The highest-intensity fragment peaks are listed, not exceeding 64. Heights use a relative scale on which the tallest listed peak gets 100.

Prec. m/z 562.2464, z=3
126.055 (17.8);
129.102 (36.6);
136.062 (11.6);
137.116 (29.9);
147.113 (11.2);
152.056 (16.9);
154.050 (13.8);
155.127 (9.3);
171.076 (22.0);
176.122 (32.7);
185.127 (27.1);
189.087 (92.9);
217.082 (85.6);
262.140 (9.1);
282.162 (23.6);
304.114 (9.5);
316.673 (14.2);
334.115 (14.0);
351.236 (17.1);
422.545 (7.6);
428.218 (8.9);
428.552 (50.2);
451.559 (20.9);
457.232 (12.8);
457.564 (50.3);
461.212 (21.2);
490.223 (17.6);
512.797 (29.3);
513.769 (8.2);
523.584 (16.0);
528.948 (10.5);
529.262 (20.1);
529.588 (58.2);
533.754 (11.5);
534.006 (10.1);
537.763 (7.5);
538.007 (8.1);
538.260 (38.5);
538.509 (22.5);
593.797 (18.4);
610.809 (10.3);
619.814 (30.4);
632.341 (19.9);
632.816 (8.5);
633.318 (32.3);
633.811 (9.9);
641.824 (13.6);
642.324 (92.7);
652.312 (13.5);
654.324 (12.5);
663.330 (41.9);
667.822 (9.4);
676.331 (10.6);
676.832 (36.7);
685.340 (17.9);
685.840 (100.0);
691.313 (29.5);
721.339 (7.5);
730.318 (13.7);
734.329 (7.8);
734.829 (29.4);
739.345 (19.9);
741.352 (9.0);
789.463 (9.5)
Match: SESPC(cam)LR(+10)DS(ph)PDR(+10)R(+10)
Confidence: 99%
Mods: carbamidomethylation on C5, a heavy SILAC label on R7, phosphorylation on S9, a heavy SILAC label on R12 and a heavy SILAC label on R13; Elemental formula: C43[13C]18H104N11[15N]12O27PS; Precursor error: -0.3 ppm; Matched intensity: 47%; Bond coverage: 6 of 12; Residues whose order the peaks leave open: S1-E2, P4-D8, P10-D11
Ions assigned:
176.122 → y2(2+)
185.127 → y1
189.087 → a2
217.082 → b2
282.162 → y4(2+)
304.114 → b3
316.673 → y5-H3PO4(2+)
351.236 → y2
461.212 → y10(3+)
490.223 → y11(3+)
529.588 → precursor-H3PO4(3+)
593.797 → y9-H3PO4(2+)
632.341 → y5-H3PO4
642.324 → y10-H3PO4(2+)
652.312 → int. PC(cam)LR(+10)D
685.840 → y11-H3PO4(2+)
691.313 → y10(2+)
730.318 → y5
734.829 → y11(2+)

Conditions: This sample is of Homo sapiens origin. Spectra were acquired on Orbitrap Fusion.